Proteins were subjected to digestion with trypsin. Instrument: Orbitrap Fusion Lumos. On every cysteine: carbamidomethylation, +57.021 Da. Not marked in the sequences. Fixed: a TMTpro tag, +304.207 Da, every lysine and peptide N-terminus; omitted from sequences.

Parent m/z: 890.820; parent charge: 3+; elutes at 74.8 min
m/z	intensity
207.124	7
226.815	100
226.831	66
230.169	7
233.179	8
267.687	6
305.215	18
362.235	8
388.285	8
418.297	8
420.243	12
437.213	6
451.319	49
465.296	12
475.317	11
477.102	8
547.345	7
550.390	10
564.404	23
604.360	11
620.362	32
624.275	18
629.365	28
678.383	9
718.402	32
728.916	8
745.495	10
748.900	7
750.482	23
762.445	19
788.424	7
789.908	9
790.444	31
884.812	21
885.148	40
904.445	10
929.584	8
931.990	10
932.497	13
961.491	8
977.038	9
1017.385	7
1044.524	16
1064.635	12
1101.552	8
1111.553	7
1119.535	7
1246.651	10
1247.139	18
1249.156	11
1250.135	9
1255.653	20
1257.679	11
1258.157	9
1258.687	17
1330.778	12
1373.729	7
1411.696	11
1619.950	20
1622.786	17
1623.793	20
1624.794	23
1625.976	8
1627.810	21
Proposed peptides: no confident match
Measured neutral mass: 2669.438 Da